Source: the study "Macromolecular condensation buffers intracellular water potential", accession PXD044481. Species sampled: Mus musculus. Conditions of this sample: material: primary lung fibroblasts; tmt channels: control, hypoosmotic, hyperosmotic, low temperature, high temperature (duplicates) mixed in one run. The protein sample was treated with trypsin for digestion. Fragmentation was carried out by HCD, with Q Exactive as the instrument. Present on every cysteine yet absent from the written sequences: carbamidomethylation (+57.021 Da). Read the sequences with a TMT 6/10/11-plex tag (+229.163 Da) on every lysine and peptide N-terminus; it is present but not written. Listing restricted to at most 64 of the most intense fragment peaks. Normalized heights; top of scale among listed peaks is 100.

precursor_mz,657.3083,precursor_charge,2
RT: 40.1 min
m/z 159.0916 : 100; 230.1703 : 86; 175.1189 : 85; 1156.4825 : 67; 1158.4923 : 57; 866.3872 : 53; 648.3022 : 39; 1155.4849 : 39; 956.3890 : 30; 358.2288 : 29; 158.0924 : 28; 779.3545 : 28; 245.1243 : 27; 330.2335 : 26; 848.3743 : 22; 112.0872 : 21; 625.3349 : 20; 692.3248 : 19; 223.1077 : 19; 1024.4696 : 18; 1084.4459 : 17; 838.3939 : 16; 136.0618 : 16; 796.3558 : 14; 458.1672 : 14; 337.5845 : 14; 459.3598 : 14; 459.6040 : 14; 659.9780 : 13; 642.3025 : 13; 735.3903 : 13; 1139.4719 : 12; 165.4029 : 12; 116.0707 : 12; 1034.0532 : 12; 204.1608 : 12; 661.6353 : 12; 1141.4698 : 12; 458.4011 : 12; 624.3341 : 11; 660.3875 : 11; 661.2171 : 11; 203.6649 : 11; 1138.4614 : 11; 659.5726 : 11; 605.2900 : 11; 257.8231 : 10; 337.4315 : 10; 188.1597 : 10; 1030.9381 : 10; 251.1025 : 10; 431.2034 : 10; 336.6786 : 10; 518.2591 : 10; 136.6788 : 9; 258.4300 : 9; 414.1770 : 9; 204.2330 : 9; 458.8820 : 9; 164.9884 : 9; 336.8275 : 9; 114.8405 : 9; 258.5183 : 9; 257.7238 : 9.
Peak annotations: 159.0916 W immonium | 230.1703 whole tag | 175.1189 y1 | 866.3872 b6 | 648.3022 p-H2O²⁺ | 956.3890 y8 | 358.2288 b1 | 158.0924 y1-NH3 | 779.3545 b5 | 245.1243 y2-NH3 | 330.2335 a1 | 848.3743 b6-H2O | 112.0872 R-NH3 immonium | 692.3248 b4 | 838.3939 a6 | 796.3558 y7 | 605.2900 b3 | 431.2034 y3-NH3 | 518.2591 b2
Match: QCSSSSWSR
ID confidence: confident, 99%
Matched intensity: 50%
Cleavages seen: 7 of 8
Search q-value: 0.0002
Protein: Basement membrane-specific heparan sulfate proteoglycan core protein (Hspg2, Q05793)
Protein's organism: Mus musculus
Precursor neutral mass: 1312.602 Da